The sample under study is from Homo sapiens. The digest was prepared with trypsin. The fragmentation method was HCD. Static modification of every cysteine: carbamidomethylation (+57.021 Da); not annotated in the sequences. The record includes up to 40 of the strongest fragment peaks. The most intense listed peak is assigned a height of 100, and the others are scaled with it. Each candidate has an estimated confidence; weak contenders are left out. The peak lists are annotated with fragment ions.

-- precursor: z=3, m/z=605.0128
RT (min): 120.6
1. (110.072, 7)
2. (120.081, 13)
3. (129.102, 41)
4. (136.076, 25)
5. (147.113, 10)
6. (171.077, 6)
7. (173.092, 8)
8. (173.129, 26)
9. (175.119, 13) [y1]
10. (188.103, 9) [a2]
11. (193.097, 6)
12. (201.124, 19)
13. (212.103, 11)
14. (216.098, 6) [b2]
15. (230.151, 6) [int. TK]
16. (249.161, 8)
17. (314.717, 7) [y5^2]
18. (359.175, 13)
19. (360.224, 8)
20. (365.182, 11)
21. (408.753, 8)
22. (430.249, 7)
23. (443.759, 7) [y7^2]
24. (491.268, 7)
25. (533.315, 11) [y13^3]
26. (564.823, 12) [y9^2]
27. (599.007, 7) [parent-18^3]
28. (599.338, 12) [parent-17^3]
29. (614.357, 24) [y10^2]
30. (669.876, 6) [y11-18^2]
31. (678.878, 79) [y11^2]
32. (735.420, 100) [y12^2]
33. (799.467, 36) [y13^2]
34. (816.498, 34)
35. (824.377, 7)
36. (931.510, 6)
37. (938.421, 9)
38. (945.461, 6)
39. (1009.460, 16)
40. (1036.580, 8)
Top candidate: NTKIEVLEEELRLAR
Estimated confidence: very high
PTMs: none; Molecular formula: C78H137N23O26; Precursor error: +3.3 ppm; Share of listed intensity explained: 51%; Precursor neutral mass: 1812.017 Da